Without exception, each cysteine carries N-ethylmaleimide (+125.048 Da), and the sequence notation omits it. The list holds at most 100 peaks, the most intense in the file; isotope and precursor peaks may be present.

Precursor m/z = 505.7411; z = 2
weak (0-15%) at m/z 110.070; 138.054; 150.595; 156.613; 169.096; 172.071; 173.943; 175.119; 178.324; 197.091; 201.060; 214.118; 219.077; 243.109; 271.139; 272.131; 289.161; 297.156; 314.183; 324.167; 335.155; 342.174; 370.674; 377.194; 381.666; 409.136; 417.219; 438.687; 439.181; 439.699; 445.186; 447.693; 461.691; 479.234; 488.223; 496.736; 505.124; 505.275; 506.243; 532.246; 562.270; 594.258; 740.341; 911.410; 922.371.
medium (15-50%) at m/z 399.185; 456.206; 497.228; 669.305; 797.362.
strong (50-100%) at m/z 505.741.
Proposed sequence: VNGAHDQNR
Probability correct: 99%
Theoretical neutral mass: 1009.4690 Da
Precursor mass error: -1.3 ppm
Matched intensity: 83%
Observed mass: 1009.468 Da
Peptide ends: one end was not made by the enzyme
Residues whose order the peaks leave open: none
Marked peaks: imm(H) at 110.070, int. NG at 172.071, y(1) at 175.119, b(2)-NH3 at 197.091, b(2) at 214.118, int. QN at 243.109, b(3) at 271.139, y(2)-NH3 at 272.131, y(2) at 289.161, a(4) at 314.183, b(4)-H2O at 324.167, y(5)²⁺ at 335.155, b(4) at 342.174, y(6)²⁺ at 370.674, y(7)²⁺ at 399.185, y(3) at 417.219, y(8)-NH3²⁺ at 447.693, y(8)²⁺ at 456.206, b(5) at 479.234, prec-H2O²⁺ at 496.736, prec-NH3²⁺ at 497.228, prec²⁺ at 505.741, prec²⁺ iso1 at 506.243, y(4) at 532.246, b(6) at 594.258, y(5) at 669.305, y(6) at 740.341, y(7) at 797.362, y(8) at 911.410

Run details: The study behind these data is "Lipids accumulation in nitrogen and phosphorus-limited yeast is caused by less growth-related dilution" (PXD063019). Organisms in this study: Yarrowia lipolytica and Rhodotorula toruloides. Sample details: strain: IFO0880; material: cells; method: label-free data-dependent acquisition, Orbitrap Fusion Lumos. Digestion: trypsin. Tandem mass spectra were obtained by HCD.